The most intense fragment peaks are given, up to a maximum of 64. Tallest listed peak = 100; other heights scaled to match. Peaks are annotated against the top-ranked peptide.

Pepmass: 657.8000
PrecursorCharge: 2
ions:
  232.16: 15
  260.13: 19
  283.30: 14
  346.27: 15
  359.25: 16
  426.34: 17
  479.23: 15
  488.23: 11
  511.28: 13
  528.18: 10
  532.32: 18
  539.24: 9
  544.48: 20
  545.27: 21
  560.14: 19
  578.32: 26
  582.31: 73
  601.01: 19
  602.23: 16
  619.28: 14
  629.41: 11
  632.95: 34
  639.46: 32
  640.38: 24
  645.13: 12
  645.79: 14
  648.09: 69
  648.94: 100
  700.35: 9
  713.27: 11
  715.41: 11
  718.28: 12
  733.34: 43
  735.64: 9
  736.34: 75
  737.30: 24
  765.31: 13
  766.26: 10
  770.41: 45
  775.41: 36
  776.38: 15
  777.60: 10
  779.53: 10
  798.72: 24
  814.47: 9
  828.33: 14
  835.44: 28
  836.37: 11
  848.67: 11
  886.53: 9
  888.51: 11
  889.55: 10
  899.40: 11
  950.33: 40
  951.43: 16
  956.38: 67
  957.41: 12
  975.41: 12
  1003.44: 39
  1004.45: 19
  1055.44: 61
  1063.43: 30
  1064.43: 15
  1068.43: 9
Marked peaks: 582.31 is y4, 713.27 is y5 +M, 770.41 is y6 +G, 899.40 is y7 +E, 956.38 is y8 +G, 1055.44 is y9 +V, 260.13 is b2 +C[+57.0215]V, 359.25 is b3 +V, 545.27 is b5 +GE, 733.34 is b7 +GM, 232.16 is a2, 648.94 is precursor-H2O++, 957.41 is y8 isotope
Ranking:
- C[+57.0215]VVGEGMPFYR 0.99
PTMs: carbamidomethylation on C1
Precursor mass error: -3.2 ppm
Precursor neutral mass: 1313.585 Da
Stretches of unproven order: C1-V2, P8-R11

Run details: The sample originates from Magallana gigas. Sample details: material: gill mitochondria; extract: phosphoprotein-enriched mitochondrial proteins. Protease: trypsin. Fragment m/z values are accurate only to about 0.5.